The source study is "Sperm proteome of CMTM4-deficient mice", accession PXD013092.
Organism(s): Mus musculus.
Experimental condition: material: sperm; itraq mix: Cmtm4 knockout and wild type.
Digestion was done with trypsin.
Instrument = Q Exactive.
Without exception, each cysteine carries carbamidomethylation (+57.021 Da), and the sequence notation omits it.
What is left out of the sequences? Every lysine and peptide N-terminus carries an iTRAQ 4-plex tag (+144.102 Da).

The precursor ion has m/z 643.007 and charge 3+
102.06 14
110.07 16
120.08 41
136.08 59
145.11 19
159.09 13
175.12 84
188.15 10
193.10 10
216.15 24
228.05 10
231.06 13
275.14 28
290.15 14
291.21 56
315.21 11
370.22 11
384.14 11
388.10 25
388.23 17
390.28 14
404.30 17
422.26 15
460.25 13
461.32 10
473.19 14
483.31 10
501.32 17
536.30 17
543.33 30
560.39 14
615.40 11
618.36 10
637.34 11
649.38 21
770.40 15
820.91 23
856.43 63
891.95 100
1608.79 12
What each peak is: 175.12 y1 +R, 290.15 y2 +D, 460.25 y4 +GL, 770.40 y14++, 820.91 y15++ +T, 856.43 y16++ +A, 216.15 b1 +A, 388.23 b3 +AT, 501.32 b4 +I, 370.22 b3-H2O, 483.31 b4-H2O, 188.15 a1, 159.09 W immonium, 145.11 cleaved tag
Peptide: AATIIATSEGSLWGLDR + a sodium ion in place of a proton (+21.982 Da) (site open) (confidence 0.40)
Neutral mass: 1925.999 Da